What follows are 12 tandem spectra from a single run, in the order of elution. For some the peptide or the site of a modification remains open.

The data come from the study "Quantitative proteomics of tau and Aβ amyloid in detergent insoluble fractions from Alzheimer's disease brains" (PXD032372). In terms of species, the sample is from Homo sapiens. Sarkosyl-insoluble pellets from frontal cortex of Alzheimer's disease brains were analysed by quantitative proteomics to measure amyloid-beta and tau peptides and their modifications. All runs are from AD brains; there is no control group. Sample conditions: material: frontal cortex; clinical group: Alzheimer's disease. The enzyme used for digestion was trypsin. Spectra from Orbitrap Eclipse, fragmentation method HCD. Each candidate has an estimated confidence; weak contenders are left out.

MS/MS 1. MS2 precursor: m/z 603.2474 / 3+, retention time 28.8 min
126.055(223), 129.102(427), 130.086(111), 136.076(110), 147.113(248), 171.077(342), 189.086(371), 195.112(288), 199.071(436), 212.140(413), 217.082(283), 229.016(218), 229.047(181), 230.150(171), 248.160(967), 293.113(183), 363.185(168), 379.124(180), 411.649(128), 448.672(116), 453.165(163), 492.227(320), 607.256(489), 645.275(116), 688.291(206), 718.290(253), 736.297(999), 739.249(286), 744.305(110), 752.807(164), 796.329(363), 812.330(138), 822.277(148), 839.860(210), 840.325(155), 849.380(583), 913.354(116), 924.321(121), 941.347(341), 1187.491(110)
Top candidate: none found

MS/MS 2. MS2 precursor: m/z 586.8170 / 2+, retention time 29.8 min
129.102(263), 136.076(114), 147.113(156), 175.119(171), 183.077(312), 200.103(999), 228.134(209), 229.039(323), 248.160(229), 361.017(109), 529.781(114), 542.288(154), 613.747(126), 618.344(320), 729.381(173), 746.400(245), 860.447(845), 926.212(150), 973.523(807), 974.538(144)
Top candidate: AQLNQGEAITK (99%)
Assigned peaks:
ion	m/z
y_1 +K	147.113
y_2 +T	248.160
y_6	618.344
y_7 +Q	746.400
y_8 +N	860.447
y_9 +L	973.523
b_2 +AQ	200.103
y_1-H2O	129.102
y_7-NH3	729.381
y_10-H2O++	542.288
b_2-NH3	183.077
int. LN	228.134

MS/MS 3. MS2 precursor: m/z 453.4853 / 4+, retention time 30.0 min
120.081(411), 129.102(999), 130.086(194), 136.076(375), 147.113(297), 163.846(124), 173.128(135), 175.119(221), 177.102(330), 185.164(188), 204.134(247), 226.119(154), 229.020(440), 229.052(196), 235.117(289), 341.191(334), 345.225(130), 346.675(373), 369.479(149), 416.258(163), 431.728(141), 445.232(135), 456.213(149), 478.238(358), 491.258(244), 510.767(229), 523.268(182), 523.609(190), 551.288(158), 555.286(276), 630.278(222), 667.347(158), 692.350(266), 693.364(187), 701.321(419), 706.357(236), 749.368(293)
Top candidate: DKPHVN[+0.9840]VGTIGHVDHGK (95%)
Assigned peaks:
ion	m/z
y_1 +K	147.113
y_2 +G	204.134
y_3 +H	341.191
y_4 +D	456.213
y_5 +V	555.286
y_6 +H	692.350
y_7 +G	749.368
y_8++ +I	431.728
y_10++ +GT	510.767
y_13++ +VN[+0.9840]V	667.347
y_13+++	445.232
y_15+++ +PH	523.268
b_4	478.238
b_6++ +VN[+0.9840]	346.675
y_1-H2O	129.102
y_1-NH3	130.086
b_2-H2O	226.119
b_11-H2O++	551.288
int. PH	235.117

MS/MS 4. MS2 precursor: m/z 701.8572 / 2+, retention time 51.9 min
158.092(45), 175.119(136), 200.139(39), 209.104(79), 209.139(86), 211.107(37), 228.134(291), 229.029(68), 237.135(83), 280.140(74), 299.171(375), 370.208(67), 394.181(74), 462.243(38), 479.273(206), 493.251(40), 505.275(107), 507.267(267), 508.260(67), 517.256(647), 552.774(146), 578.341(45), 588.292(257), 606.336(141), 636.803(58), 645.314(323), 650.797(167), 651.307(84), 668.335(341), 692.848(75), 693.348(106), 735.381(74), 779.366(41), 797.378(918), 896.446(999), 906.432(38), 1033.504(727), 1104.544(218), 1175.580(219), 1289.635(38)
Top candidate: INAAHVEYSTAAR (99%)
Assigned peaks:
ion	m/z
y_1 +R	175.119
y_5	505.275
y_6 +Y	668.335
y_7 +E	797.378
y_8 +V	896.446
y_9 +H	1033.504
y_9++	517.256
y_10 +A	1104.544
y_10++	552.774
y_11 +A	1175.580
y_11++	588.292
y_12++ +N	645.314
b_2 +IN	228.134
b_3 +A	299.171
b_4 +A	370.208
b_5 +H	507.267
b_6 +V	606.336
b_7 +E	735.381
y_1-NH3	158.092
y_6-NH3	651.307
y_7-H2O	779.366
y_12-NH3++	636.803
b_2-NH3	211.107
a_2	200.139
a_5	479.273
a_6	578.341
prec-H2O++	692.848
prec-NH3++	693.348
int. AH	209.104
int. HV-CO	209.139
int. HV	237.135
int. AAH	280.140
int. NAAH	394.181

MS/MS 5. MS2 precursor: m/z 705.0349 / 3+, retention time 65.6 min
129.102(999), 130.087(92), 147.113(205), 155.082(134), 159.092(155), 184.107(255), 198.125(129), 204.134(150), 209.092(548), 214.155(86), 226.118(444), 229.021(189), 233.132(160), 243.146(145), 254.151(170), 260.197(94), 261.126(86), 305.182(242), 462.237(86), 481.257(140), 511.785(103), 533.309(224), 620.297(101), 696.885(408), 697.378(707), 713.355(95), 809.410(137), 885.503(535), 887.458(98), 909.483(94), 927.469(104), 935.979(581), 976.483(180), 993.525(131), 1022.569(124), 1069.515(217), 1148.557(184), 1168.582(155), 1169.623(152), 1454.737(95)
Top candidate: NKPGVYTK[+57.0215]VC[+57.0215]NYVSWIK (70%)
Assigned peaks:
ion	m/z
y_1 +K	147.113
y_2 +I	260.197
y_4 +SW	533.309
y_7 +NYV	909.483
y_8 +C[+57.0215]	1069.515
y_9 +V	1168.582
y_11 +TK[+57.0215]	1454.737
y_12++ +Y	809.410
y_14++ +GV	887.458
y_15++ +P	935.979
b_2 +NK	243.146
y_1-H2O	129.102
y_1-NH3	130.087
b_2-NH3	226.118
int. PGV	254.151
imm. W	159.092

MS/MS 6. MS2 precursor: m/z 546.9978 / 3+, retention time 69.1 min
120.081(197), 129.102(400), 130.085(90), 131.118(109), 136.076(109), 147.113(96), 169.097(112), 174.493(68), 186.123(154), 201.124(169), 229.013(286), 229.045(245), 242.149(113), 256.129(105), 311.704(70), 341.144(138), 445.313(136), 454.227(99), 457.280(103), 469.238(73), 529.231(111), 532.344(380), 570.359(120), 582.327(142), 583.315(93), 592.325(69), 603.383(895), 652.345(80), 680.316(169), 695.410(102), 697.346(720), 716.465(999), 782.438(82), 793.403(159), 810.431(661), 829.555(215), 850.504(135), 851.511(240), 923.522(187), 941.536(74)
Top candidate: DLKPENLLLASK[+57.0215]LK (75%)
Assigned peaks:
ion	m/z
y_1 +K	147.113
y_3 +K[+57.0215]L	445.313
y_4 +S	532.344
y_5 +A	603.383
y_6 +L	716.465
y_7 +L	829.555
b_5	583.315
b_6 +N	697.346
b_7 +L	810.431
b_8 +L	923.522
y_1-H2O	129.102
y_1-NH3	130.085
b_6-NH3	680.316
b_7-NH3	793.403
a_2	201.124
a_7	782.438
int. PEN	341.144
int. PENL	454.227
int. LASK[+57.0215]	457.280
int. KPEN	469.238

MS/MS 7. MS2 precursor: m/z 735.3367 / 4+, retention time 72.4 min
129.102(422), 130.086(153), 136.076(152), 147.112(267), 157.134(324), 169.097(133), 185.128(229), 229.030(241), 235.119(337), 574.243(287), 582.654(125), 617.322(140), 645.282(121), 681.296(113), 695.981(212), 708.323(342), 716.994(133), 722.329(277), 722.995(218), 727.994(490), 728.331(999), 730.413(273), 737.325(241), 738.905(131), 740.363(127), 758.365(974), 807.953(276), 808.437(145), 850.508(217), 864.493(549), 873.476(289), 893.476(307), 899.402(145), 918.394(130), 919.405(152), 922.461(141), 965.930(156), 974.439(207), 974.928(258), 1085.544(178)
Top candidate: LATDKNDPHLC[+57.0215]DFIETHYLNEQVK, carrying a calcium ion in place of two protons (+37.947 Da) at an undetermined site (40%)
Assigned peaks:
ion	m/z
y_1 +K	147.112
y_5	617.322
y_6 +L	730.413
y_7 +Y	893.476
b_2 +LA	185.128
b_7	758.365
y_1-H2O	129.102
y_1-NH3	130.086
b_7-H2O	740.363
a_2	157.134
imm. Y	136.076

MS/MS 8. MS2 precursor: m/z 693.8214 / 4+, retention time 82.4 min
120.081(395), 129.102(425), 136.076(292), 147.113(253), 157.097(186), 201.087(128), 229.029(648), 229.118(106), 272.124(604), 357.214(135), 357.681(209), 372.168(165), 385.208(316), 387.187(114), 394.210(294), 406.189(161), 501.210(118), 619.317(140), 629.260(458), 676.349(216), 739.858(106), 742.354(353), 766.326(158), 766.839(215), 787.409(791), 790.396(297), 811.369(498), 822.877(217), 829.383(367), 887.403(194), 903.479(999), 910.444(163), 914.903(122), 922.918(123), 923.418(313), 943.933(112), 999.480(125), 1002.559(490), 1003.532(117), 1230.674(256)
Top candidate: AYHEQLSVAEITNAC[+57.0215]FEPANQMVK, carrying a sodium ion in place of a proton (+21.982 Da) at an undetermined site (90%)
Assigned peaks:
ion	m/z
y_1 +K	147.113
y_5	619.317
y_7 +PA	787.409
y_7++	394.210
y_13++	766.326
y_14++ +I	822.877
y_15++ +E	887.403
y_16++ +A	922.918
b_3 +AYH	372.168
b_4 +E	501.210
b_5 +Q	629.260
b_6 +L	742.354
b_7 +S	829.383
b_9 +VA	999.480
y_1-H2O	129.102
b_7-H2O	811.369
b_7-H2O++	406.189
b_8-H2O	910.444
int. AE	201.087
int. SVAE	387.187
imm. F	120.081
imm. Y	136.076

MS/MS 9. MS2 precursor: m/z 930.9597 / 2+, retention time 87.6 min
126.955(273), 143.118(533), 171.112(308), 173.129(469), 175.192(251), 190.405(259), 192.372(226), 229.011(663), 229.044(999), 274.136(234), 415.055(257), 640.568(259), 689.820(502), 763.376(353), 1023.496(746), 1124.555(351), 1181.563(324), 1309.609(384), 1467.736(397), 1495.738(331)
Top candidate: AVTGYRDPYTGQSVSLF (90%)
Assigned peaks:
ion	m/z
b_2 +AV	171.112
b_7	763.376
b_9 +PY	1023.496
b_10 +T	1124.555
b_11 +G	1181.563
b_12 +Q	1309.609
b_14 +SV	1495.738
b_13-H2O++	689.820
a_2	143.118
a_14	1467.736

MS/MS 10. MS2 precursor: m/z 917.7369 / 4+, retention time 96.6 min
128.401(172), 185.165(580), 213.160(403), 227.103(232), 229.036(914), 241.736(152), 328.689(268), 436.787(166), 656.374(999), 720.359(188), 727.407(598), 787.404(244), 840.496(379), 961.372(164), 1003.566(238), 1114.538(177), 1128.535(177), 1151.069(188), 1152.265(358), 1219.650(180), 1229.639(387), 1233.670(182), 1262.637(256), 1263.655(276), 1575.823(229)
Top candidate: IVISDFHLAKLEN[+0.9840]GLIKEPC[+57.0215]GTPEYLAPEVVGR as its M+2 isotope (60%)
Assigned peaks:
ion	m/z
y_6	656.374
y_6++	328.689
y_7 +A	727.407
y_8 +L	840.496
y_9 +Y	1003.566
y_11 +PE	1229.639
b_2 +IV	213.160
y_23-H2O++	1262.637
a_2	185.165
int. EP	227.103

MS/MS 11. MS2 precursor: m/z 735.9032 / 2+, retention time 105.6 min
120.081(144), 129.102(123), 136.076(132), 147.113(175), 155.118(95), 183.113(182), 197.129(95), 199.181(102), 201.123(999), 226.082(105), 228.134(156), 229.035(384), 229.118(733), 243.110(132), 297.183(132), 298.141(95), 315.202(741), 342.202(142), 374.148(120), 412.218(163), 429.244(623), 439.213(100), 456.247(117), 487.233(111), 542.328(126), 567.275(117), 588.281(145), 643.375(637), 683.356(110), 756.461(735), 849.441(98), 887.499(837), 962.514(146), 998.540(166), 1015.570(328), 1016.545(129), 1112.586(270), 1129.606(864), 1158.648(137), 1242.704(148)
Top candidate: N[+0.9840]LINQMLTINPAK (95%)
Assigned peaks:
ion	m/z
y_1 +K	147.113
y_3 +PA	315.202
y_4 +N	429.244
y_5 +I	542.328
y_6 +T	643.375
y_7 +L	756.461
y_8 +M	887.499
y_9 +Q	1015.570
y_10 +N	1129.606
y_11 +I	1242.704
b_2 +N[+0.9840]L	229.118
b_3 +I	342.202
b_4 +N	456.247
y_1-H2O	129.102
y_4-NH3	412.218
y_9-NH3	998.540
y_10-NH3	1112.586
b_4-NH3	439.213
b_5-NH3	567.275
a_2	201.123
int. IN	228.134
int. NQ	243.110
int. NQM	374.148
int. INQM	487.233

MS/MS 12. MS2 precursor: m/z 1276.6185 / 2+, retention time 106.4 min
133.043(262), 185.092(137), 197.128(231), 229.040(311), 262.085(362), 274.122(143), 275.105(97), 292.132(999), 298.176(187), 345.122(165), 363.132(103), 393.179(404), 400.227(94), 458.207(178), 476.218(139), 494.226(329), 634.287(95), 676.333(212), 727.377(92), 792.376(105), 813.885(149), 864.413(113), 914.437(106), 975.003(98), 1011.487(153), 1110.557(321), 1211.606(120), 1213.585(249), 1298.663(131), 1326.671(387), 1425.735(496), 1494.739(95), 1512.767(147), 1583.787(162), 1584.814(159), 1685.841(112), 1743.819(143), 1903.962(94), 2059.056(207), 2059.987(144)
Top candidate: LTTPTYGDLNHLVSATMSGVTTC[+57.0215]L (90%)
Assigned peaks:
ion	m/z
y_2 +C[+57.0215]L	292.132
y_3 +T	393.179
y_4 +T	494.226
b_11	1213.585
b_12 +L	1326.671
b_13 +V	1425.735
b_14 +S	1512.767
b_15 +A	1583.787
y_2-H2O	274.122
y_4-H2O	476.218
y_16-H2O	1685.841
b_2-H2O	197.128
b_3-H2O	298.176
int. TC[+57.0215]	262.085
int. TTC[+57.0215]-H2O	345.122
int. TTC[+57.0215]	363.132
imm. C(cam)	133.043